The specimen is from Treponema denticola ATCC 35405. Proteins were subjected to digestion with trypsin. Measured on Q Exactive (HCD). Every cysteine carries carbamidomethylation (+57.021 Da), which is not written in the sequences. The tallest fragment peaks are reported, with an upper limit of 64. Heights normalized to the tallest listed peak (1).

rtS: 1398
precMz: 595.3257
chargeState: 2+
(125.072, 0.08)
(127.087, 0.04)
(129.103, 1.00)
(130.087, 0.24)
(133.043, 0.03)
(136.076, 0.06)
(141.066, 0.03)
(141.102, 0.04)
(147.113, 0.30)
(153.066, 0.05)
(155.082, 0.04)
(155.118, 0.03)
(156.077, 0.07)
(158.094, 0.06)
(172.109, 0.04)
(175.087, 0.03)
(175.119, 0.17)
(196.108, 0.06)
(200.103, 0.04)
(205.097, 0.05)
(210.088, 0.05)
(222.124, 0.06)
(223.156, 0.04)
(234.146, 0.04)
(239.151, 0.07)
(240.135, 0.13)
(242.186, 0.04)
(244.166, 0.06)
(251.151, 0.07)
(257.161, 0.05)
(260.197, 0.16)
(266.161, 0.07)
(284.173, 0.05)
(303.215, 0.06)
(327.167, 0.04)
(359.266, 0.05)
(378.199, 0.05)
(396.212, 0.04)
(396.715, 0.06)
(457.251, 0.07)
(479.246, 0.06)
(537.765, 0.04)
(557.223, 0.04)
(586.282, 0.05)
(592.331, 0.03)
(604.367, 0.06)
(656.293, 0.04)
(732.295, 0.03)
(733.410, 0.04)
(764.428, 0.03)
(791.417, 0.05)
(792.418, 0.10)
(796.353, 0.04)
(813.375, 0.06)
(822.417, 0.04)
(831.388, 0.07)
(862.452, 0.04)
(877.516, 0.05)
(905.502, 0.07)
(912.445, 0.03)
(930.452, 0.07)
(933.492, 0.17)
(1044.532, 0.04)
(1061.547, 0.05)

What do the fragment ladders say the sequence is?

Precursor m/z 595.3257, charge 2+, neutral mass 1188.637 Da.

From the C-terminus, the y series, with water plus one proton (19.018) as its origin:
y1 147.113: +128.095 = K
y2 260.197: +113.084 = L/I
y3 359.266: +99.069 = V
y(n) 604.367: +245.101 = a gap, perhaps M + N
y(n) 733.410: +129.043 = E
y(n) 862.452: +129.042 = E
y(n) 933.492: +71.040 = A
y(n) 1061.547: +128.055 = Q
Delta (MH+ - last y): 128.10 = K

b series, N-terminal residue first, counted from a proton (1.007):
b2 257.161: +256.154 = a gap, perhaps K + Q
b(n) 586.282: +329.121 = a stretch that the mass alone does not identify
b(n) 831.388: +245.106 = a stretch that the mass alone does not identify
b(n) 930.452: +99.064 = V
Last b ion to MH+ minus water: 241.18 = a gap, perhaps K + L/I

The steps fix KQAEE[gap 245.106]VLK, where a mass stands for residues that they leave open. Each L may be isoleucine.

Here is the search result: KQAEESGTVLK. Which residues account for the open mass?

- SGT: calculated 245.101, observed 245.106
Peptide mass: 1188.635 Da (calculated).

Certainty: almost certain, 99%
Annotated peaks: y1 +K at 147.113, y2 +L at 260.197, y3 +V at 359.266, y6 +SGT at 604.367, y7 +E at 733.410, y8 +E at 862.452, y9 +A at 933.492, y10 +Q at 1061.547, b2 +KQ at 257.161, b5 +AEE at 586.282, b8 +SGT at 831.388, b9 +V at 930.452, y1-H2O at 129.103, y1-NH3 at 130.087, y2-H2O at 242.186, b2-H2O at 239.151, b2-NH3 at 240.135, b6-NH3 at 656.293, b8-H2O at 813.375, b9-H2O at 912.445